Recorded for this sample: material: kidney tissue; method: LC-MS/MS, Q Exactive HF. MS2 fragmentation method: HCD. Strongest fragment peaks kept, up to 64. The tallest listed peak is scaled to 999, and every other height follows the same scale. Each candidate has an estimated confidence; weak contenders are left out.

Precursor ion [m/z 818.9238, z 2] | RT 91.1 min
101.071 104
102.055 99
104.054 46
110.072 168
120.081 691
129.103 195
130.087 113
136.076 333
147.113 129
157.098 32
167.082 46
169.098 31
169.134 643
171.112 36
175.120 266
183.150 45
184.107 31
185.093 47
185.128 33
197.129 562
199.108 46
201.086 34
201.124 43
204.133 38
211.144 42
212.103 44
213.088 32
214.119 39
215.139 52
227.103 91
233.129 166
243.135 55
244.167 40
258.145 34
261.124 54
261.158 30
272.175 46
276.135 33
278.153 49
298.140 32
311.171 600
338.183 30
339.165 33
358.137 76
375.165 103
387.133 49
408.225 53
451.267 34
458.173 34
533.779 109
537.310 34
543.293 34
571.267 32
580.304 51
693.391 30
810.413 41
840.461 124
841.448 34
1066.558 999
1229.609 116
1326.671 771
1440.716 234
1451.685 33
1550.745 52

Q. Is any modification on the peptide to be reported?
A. No modifications to list.

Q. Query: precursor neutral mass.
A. It comes to 1635.833 Da, via (m/z − 1.00728) × 2.

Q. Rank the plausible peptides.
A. PVNPYPEFLELYR
ID confidence: 0.99

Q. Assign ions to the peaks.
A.
102.06 → imm. E
120.08 → imm. F
136.08 → imm. Y
169.13 → a_2+
175.12 → y_1+
184.11 → int NP-CO
197.13 → b_2+
199.11 → int PE-CO
212.10 → int NP
214.12 → int VN
215.14 → int LE-CO
227.10 → int PE
233.13 → int PY-CO
243.14 → int LE
261.12 → int PY
261.16 → int FL
311.17 → b_3+
338.18 → y_2+
375.17 → int NPY
408.23 → b_4+
451.27 → y_3+
533.78 → y_8++
580.30 → y_4+
693.39 → y_5+
810.41 → precursor-NH3++
840.46 → y_6+
1066.56 → y_8+
1229.61 → y_9+
1326.67 → y_10+
1440.72 → y_11+

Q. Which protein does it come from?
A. Mesoderm-specific transcript homolog protein (MEST, Q5EB52), residues 285 to 297.

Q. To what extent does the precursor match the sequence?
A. The calculated m/z is 818.9221, so the error is +2.0 ppm.

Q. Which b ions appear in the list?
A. b2, b3 and b4.